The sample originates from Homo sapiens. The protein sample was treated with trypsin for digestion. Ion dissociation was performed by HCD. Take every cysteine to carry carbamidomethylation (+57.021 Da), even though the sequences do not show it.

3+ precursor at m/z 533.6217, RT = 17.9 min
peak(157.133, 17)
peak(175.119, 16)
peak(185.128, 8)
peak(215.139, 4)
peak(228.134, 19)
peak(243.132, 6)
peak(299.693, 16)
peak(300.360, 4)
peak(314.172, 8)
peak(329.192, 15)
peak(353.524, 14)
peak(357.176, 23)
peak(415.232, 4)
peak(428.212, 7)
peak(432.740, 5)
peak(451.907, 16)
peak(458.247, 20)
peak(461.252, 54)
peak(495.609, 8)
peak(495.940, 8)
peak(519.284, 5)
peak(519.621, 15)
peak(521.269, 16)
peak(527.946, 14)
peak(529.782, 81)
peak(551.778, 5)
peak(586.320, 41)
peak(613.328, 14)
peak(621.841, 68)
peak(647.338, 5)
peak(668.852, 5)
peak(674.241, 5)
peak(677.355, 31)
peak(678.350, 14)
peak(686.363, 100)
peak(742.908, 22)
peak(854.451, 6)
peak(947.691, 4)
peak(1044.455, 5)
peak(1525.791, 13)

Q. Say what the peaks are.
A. 175.119 (y1), 329.192 (y3), 299.693 (y5^2), 432.740 (y7^2), 461.252 (y8^2), 529.782 (y9^2), 586.320 (y10^2), 621.841 (y11^2), 686.363 (y12^2), 742.908 (y13^2), 495.609 (y13^3), 228.134 (b2), 357.176 (b3), 428.212 (b4), 678.350 (b6), 521.269 (y9-17^2), 613.328 (y11-17^2), 677.355 (y12-18^2), 527.946 (precursor-17^3), 157.133 (int AL-28), 185.128 (int AL), 215.139 (int IE-28), 243.132 (int IE), 314.172 (int IEA), 495.940 (y13^3+i)

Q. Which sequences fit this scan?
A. [Carbamyl]-AIEALHGHELRPGR [99%]